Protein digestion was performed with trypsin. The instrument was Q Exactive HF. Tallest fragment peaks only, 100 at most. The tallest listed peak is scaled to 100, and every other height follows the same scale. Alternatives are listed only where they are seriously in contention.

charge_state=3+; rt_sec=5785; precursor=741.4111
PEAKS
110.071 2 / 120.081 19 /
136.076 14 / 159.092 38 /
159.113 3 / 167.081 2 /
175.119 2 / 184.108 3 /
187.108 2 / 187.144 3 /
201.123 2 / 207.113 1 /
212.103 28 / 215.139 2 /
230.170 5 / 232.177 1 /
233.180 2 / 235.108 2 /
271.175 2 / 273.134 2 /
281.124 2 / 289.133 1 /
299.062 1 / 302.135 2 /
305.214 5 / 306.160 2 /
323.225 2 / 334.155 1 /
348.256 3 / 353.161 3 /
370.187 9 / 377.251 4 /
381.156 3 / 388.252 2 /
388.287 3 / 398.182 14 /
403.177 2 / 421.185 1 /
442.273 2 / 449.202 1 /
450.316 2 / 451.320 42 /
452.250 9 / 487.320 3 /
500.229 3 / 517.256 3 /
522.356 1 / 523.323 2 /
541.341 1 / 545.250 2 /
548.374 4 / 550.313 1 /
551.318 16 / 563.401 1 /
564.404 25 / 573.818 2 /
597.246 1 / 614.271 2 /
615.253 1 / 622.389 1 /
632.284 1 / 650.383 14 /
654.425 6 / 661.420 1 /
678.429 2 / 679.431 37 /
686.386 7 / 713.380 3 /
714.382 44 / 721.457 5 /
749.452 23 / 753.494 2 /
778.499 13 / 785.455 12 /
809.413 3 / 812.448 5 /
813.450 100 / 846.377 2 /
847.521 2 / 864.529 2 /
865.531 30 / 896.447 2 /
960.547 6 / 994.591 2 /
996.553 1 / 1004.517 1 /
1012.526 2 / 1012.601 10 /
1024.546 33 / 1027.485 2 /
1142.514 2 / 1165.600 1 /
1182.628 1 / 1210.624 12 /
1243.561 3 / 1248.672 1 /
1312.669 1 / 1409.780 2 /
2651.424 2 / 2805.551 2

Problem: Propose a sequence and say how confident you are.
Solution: [TMTpro]-M[Oxidation]VYVPNWFSVDLK[TMTpro] - 99%

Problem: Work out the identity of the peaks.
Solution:
y1 451.320
y2 564.404
y3 679.431
y4 778.499
y5 865.531
y6 1012.601
y9 1409.780
b1 452.250
b2 551.318
b3 714.382
b4 813.450
b6 1024.546
b7 1210.624
y3-H2O 661.420
y5-H2O 847.521
y6-H2O 994.591
b2-CH4SO 487.320
b3-CH4SO 650.383
b4-CH4SO 749.452
b6-CH4SO 960.547
a2 523.323
a3 686.386
a4 785.455
a6 996.553
a7 1182.628
internal-SV-CO 159.113
internal-PN-CO 184.108
internal-SV 187.108
internal-FS-CO 207.113
internal-PN 212.103
internal-FS 235.108
internal-SVD 302.135
internal-WF-CO 306.160
internal-WF 334.155
internal-PNW 398.182
internal-WFS-H2O 403.177
internal-WFS 421.185
internal-FSVD 449.202
internal-PNWF 545.250
internal-PNWFS 632.284
immonium F 120.081
immonium Y 136.076
immonium W 159.092
cleaved tag 305.214

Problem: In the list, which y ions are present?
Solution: y1, y2, y3, y4, y5, y6 and y9.

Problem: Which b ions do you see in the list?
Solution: b1, b2, b3, b4, b6 and b7.